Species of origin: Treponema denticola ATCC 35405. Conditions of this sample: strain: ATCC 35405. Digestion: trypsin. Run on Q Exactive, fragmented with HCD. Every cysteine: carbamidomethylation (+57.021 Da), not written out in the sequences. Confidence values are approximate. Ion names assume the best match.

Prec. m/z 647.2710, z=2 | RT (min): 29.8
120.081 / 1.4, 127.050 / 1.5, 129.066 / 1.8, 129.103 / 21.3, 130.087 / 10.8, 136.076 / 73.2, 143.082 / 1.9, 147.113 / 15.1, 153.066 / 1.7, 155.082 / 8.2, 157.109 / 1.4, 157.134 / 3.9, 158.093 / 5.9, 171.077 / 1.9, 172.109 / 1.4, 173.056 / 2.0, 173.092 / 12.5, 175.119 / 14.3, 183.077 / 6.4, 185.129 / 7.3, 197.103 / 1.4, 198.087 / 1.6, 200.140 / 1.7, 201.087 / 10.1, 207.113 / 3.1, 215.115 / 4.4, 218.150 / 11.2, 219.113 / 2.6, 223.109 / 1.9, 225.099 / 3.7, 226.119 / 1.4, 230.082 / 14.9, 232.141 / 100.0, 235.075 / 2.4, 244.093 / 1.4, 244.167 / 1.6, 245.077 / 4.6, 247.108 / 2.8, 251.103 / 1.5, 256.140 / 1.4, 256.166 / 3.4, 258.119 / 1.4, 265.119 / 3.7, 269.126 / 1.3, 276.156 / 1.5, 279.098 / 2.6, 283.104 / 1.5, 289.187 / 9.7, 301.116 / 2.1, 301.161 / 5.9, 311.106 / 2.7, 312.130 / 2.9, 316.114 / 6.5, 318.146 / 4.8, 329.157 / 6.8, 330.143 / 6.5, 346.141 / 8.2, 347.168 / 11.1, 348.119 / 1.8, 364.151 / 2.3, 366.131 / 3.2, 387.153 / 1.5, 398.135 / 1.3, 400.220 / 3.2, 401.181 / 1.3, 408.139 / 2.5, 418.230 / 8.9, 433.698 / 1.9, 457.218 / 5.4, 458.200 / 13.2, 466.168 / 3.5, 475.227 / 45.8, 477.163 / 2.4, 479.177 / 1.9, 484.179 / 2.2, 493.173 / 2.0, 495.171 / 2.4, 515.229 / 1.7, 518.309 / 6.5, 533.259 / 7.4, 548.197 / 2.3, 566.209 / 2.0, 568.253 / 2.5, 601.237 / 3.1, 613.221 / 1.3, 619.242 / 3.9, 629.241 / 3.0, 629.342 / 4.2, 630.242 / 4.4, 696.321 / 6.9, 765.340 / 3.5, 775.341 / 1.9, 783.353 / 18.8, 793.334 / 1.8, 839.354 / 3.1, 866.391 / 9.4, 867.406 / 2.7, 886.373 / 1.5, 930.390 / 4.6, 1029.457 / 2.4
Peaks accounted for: 147.113 [y1], 218.150 [y2], 289.187 [y3], 418.230 [y4], 533.259 [y5], 696.321 [y6], 783.353 [y7], 930.390 [y8], 201.087 [b2], 364.151 [b3], 129.103 [y1-H2O], 130.087 [y1-NH3], 200.140 [y2-H2O], 400.220 [y4-H2O], 765.340 [y7-H2O], 866.391 [y8-CH4SO], 1029.457 [y9-CH4SO], 183.077 [b2-H2O], 346.141 [b3-H2O], 493.173 [b4-H2O], 173.092 [a2], 316.114 [internal DEA], 348.119 [internal SYD-H2O], 366.131 [internal SYD], 387.153 [internal DEAA], 408.139 [internal YDE], 479.177 [internal YDEA], 495.171 [internal SYDE], 136.076 [imm(Y)]
Assignment: EAYM[+15.9949]SYDEAAK
Match probability: 0.99
Also possible: none in contention
Modifications: oxidation on M4
Protein's organism: Treponema denticola
Neutral mass: 1292.527 Da
Order taken from the database: E1-A2